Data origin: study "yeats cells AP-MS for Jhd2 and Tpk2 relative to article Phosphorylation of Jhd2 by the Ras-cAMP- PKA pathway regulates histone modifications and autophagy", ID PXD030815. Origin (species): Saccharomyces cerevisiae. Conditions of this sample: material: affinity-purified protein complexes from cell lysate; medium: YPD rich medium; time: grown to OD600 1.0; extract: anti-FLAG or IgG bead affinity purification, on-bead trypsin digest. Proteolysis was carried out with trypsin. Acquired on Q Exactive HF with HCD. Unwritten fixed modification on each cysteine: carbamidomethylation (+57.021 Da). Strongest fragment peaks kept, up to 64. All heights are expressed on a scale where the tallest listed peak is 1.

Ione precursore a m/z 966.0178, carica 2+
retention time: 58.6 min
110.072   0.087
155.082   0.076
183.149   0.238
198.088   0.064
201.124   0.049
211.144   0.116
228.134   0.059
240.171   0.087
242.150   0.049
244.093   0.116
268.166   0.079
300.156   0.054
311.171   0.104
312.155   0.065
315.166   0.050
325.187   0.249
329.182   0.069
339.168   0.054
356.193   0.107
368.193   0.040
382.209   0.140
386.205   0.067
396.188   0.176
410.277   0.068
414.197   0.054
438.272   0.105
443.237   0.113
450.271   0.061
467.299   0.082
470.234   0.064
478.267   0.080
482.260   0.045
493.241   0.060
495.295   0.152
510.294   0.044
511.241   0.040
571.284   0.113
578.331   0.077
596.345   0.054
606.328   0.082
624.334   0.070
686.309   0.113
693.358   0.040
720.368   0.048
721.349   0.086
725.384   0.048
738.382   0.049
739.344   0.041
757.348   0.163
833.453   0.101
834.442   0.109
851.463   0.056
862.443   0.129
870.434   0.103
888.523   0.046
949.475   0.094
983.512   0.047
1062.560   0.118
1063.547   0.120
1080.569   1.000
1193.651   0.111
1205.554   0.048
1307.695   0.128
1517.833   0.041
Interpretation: EGGLGPINIPLLADTNHSL [firm]
Modifications: none
Theoretical neutral mass: 1930.0160 Da
Error: +2.6 ppm
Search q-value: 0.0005
Neutral mass: 1930.021 Da
Cleavage: one end was not made by the enzyme
Fragment matches: 110.072 -> imm(H); 155.082 -> internal-GP; 183.149 -> internal-PI-CO; 201.124 -> y2-H2O; 211.144 -> internal-PI; 228.134 -> internal-IN; 244.093 -> b3; 268.166 -> internal-LGP; 300.156 -> internal-LAD; 325.187 -> internal-PIN; 339.168 -> b4-H2O; 356.193 -> y3; 382.209 -> internal-GPIN; 386.205 -> a5; 396.188 -> b5-H2O; 414.197 -> b5; 438.272 -> internal-PINI; 470.234 -> y4; 493.241 -> b6-H2O; 510.294 -> internal-PLLAD; 571.284 -> y5; 596.345 -> a7; 606.328 -> b7-H2O; 624.334 -> b7; 686.309 -> y6; 720.368 -> b8-H2O; 721.349 -> b8-NH3; 738.382 -> b8; 739.344 -> y7-H2O; 757.348 -> y7; 833.453 -> b9-H2O; 834.442 -> b9-NH3; 851.463 -> b9; 870.434 -> y8; 983.512 -> y9; 1062.560 -> y10-H2O; 1063.547 -> y10-NH3; 1080.569 -> y10; 1193.651 -> y11; 1307.695 -> y12; 1517.833 -> y14